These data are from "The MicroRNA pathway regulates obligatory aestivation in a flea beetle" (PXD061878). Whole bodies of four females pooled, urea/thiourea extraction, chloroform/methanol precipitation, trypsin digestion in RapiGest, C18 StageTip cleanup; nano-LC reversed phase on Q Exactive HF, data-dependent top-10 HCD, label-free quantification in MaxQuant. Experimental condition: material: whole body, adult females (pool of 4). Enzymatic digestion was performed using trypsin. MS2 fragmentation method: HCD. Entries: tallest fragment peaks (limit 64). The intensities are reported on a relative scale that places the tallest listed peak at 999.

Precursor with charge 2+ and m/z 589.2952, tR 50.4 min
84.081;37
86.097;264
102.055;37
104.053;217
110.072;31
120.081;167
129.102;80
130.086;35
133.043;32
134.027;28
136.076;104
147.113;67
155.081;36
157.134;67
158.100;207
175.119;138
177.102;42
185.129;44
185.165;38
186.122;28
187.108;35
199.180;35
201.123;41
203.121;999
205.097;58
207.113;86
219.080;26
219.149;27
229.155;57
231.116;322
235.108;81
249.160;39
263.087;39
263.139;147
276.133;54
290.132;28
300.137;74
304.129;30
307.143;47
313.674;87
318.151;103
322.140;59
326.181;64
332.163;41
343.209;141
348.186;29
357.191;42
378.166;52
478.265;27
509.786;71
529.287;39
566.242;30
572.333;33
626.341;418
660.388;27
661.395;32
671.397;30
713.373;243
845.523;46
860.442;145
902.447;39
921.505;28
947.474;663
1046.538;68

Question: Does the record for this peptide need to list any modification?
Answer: Nope.

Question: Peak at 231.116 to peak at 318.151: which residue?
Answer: The residue mass of serine (S) is 87.032, which matches the gap of 87.035.

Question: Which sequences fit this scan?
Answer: MVSFSPWPAR - 99%

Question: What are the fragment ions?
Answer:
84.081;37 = unknown
86.097;264 = unknown
102.055;37 = unknown
104.053;217 = immonium M
110.072;31 = unknown
120.081;167 = immonium F
129.102;80 = unknown
130.086;35 = unknown
133.043;32 = unknown
134.027;28 = unknown
136.076;104 = unknown
147.113;67 = unknown
155.081;36 = unknown
157.134;67 = unknown
158.100;207 = unknown
175.119;138 = y1
177.102;42 = unknown
185.129;44 = unknown
185.165;38 = unknown
186.122;28 = unknown
187.108;35 = VS internal
199.180;35 = unknown
201.123;41 = unknown
203.121;999 = a2
205.097;58 = unknown
207.113;86 = SF-CO internal
219.080;26 = unknown
219.149;27 = unknown
229.155;57 = unknown
231.116;322 = b2
235.108;81 = SF internal
249.160;39 = unknown
263.087;39 = unknown
263.139;147 = unknown
276.133;54 = unknown
290.132;28 = unknown
300.137;74 = b3-H2O
304.129;30 = SFS-H2O internal
307.143;47 = unknown
313.674;87 = y5²⁺
318.151;103 = b3
322.140;59 = SFS internal
326.181;64 = y3-NH3
332.163;41 = FSP internal
343.209;141 = y3
348.186;29 = y6-H2O²⁺
357.191;42 = y6²⁺
378.166;52 = unknown
478.265;27 = unknown
509.786;71 = unknown
529.287;39 = y4
566.242;30 = unknown
572.333;33 = unknown
626.341;418 = y5
660.388;27 = unknown
661.395;32 = unknown
671.397;30 = unknown
713.373;243 = y6
845.523;46 = unknown
860.442;145 = y7
902.447;39 = unknown
921.505;28 = unknown
947.474;663 = y8
1046.538;68 = y9

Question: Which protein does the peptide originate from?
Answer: Cytokine-like nuclear factor N-PAC (PSYICH_LOCUS3594, A0A9P0GAM1), residues 15 to 24.

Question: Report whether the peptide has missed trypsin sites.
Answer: Count: 0.